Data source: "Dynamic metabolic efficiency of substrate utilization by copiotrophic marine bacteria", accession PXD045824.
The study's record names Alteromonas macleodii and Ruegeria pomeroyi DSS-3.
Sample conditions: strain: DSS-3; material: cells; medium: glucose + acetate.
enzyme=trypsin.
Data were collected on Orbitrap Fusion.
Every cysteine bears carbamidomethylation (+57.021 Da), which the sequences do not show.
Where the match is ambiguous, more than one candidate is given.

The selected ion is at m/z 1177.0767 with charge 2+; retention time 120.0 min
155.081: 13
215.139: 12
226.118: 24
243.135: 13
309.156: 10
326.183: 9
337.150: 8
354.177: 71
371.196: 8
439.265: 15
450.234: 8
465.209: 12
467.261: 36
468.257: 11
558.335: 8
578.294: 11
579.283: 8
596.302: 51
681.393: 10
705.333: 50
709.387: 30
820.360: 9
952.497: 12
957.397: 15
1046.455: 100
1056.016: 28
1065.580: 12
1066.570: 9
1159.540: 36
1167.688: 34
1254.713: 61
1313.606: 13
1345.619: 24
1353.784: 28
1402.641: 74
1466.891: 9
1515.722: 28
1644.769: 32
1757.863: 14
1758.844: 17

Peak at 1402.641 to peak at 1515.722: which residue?
Between the peaks lies a gap of 113.081, matching leucine or isoleucine (L/I), for which the residue mass is 113.084.

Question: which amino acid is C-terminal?
Alanine, symbol A.

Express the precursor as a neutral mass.
2352.139 Da, from (m/z − 1.00728) × 2.

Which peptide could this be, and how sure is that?
1. LEPGAQIEIGWLPEDCRALDA - 99%

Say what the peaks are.
1046.455 y9; 1402.641 y12; 354.177 int. PGAQ; 596.302 b6; 705.333 y6; 1159.540 y10; 467.261 int. PGAQI; 1644.769 y14; 709.387 b7; 1056.016 y19(2+); 1515.722 y13; 1345.619 y11; 226.118 int. PGA; 1757.863 y15; 155.081 int. PG; 243.135 b2; 215.139 a2; 578.294 b6-H2O; 681.393 a7; 820.360 y7; 371.196 y4-H2O; 450.234 b5-H2O